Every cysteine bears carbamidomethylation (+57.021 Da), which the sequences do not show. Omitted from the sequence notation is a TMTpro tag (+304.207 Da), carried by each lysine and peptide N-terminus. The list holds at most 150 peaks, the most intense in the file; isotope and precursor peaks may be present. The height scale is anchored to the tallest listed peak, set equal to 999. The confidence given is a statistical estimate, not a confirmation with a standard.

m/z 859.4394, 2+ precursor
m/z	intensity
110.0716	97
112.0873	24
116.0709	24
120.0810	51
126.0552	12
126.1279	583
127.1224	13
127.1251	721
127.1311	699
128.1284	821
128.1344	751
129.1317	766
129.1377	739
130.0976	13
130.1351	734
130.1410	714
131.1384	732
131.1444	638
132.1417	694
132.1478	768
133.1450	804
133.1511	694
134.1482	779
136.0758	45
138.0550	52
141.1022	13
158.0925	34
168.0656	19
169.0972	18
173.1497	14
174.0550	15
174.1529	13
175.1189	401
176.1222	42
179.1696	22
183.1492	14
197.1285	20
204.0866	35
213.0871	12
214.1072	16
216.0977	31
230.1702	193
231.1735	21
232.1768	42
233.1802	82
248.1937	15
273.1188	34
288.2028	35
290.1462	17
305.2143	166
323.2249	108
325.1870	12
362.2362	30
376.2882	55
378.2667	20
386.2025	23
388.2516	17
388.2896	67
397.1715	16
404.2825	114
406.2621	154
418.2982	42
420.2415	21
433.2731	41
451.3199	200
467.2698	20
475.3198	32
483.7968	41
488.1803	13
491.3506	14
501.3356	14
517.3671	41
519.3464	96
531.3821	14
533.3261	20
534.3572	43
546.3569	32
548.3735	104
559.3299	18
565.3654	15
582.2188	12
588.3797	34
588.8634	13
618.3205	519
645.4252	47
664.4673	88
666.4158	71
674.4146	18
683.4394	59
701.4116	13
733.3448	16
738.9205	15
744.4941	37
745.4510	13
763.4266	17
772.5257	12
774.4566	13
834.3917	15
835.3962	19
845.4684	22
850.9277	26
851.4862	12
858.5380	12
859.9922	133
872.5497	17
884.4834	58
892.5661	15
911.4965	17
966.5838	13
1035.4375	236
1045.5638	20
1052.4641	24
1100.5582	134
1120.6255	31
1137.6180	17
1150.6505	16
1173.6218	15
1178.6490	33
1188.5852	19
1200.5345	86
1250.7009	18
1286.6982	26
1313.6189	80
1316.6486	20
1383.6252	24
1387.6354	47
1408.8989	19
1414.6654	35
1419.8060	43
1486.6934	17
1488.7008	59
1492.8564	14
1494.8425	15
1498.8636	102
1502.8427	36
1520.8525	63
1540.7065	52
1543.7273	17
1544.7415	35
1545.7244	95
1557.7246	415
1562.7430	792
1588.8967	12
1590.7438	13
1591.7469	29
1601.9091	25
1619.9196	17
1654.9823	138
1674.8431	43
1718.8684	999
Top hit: TIFW(diox)TDSQLDR
Assignment confidence: highly likely
Molecular formula: C70[13C]7H117N17[15N]2O25
Monoisotopic mass: 1716.8644 Da
Precursor mass error: -0.1 ppm
Backbone bonds with an ion: 8 of 10
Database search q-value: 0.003
Protein: Nidogen-1 (NID1, A0A9F2R418)
Protein positions: 1034-1044
Precursor neutral mass: 1716.864 Da
Matched peaks:
112.0873  imm(R-NH3)
120.0810  imm(F)
126.1279  reporter
127.1224  reporter
127.1251  reporter
127.1311  reporter
128.1284  reporter
128.1344  reporter
129.1317  reporter
129.1377  reporter
130.1351  reporter
130.1410  reporter
131.1384  reporter
131.1444  reporter
132.1417  reporter
132.1478  reporter
133.1450  reporter
133.1511  reporter
134.1482  reporter
158.0925  y1-NH3
175.1189  y1
176.1222  y1 isotope
273.1188  y2-NH3
290.1462  y2
305.2143  whole tag
378.2667  a1
386.2025  y3-NH3
406.2621  b1
491.3506  a2
501.3356  b2-H2O
519.3464  b2
582.2188  FW(diox)TD internal
618.3205  y5
666.4158  b3
733.3448  y6
834.3917  y7
850.9277  prec-NH3++
884.4834  b4
1035.4375  y8-NH3
1052.4641  y8
1100.5582  b6

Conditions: The sample derives from Python bivittatus. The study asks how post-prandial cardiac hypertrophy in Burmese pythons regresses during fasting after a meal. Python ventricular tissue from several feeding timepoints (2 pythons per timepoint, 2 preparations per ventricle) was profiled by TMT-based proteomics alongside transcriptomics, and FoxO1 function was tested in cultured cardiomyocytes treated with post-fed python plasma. The sample: material: heart ventricle tissue; mixed: pooled feeding timepoints (TMT multiplex). Digested with trypsin. The instrument was Q Exactive HF-X. Processing: isotope clusters collapsed and converted to charge 1; other peaks left as measured.